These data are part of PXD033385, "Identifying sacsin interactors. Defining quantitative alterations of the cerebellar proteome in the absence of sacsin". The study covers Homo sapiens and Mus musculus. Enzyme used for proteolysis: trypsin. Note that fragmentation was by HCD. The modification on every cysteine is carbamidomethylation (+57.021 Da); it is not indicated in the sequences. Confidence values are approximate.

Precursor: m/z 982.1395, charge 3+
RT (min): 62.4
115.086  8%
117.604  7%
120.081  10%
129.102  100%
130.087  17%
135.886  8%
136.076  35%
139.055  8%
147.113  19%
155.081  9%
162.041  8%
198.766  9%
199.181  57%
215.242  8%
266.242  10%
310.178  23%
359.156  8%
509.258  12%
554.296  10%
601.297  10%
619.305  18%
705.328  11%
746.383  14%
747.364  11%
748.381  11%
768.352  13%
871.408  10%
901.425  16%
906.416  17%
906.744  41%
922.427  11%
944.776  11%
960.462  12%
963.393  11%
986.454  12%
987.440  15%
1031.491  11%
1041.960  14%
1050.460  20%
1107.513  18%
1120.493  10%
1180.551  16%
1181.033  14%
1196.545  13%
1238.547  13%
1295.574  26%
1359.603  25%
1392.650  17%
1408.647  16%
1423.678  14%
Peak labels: 120.081 = imm. F | 129.102 = y1-H2O | 130.087 = y1-NH3 | 136.076 = imm. Y | 147.113 = y1 | 199.181 = a2 | 310.178 = y2 | 359.156 = internal KDD | 509.258 = y7 2+ | 554.296 = y4 | 922.427 = y14 2+ | 986.454 = y15 2+ | 1041.960 = y16-NH3 2+ | 1050.460 = y16 2+ | 1107.513 = b18-NH3 2+ | 1180.551 = y18 2+ | 1295.574 = y9 | 1359.603 = y21 2+ | 1408.647 = y10
Possible identities:
- LIKDDFLQQNGYTP[+15.9949]YDRFCPFYK	0.40
- LIKDDFLQQNGYTPYDRFCP[+15.9949]FYK	0.05
- anything else	0.55
Positional isomers that this scan does not fully resolve.
Precursor neutral mass: 2943.397 Da